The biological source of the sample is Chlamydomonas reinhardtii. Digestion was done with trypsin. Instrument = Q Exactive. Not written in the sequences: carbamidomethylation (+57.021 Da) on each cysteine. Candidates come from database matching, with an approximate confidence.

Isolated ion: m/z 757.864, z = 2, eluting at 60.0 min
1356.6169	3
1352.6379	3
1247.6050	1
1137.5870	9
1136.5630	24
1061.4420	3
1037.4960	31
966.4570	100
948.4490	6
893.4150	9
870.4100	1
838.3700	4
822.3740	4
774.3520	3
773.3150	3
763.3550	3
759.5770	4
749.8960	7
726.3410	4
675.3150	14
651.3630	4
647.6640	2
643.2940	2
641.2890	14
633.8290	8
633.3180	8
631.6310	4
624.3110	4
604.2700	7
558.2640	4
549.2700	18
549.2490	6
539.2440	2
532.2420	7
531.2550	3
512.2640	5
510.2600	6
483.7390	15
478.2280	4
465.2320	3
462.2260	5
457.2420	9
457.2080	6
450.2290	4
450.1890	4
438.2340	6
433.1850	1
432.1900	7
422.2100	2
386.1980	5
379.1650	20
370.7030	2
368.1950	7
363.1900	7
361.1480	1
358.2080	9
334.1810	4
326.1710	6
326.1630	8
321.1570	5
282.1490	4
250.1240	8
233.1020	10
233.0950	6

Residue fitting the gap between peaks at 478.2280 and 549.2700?
Gap 71.0420: alanine (A), residue mass 71.0371.

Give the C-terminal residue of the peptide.
Residue: lysine (K).

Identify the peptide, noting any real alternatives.
YSQVAPLDMFSEK
Posterior probability: 0.99

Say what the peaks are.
{"y3": 363.1900, "y4": 510.2600, "y5": 641.2890, "y8": 966.4570, "y8++": 483.7390, "y9": 1037.4960, "y10": 1136.5630, "b3": 379.1650, "b4": 478.2280, "b5": 549.2700, "y8-H2O": 948.4490, "y11-NH3": 1247.6050, "y11-NH3++": 624.3110, "b2-H2O": 233.0950, "b3-H2O": 361.1480, "b5-H2O": 531.2550, "b5-NH3": 532.2420, "int PLD": 326.1710}

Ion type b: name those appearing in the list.
b3, b4 and b5.

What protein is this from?
fumarate hydratase (CHLRE_06g254400v5, A8HYA9), residues 195 to 207.

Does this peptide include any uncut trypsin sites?
Missed sites: 0.

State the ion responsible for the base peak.
m/z 966.4570 is y8: the last 8 residues (PLDMFSEK), charge 1+.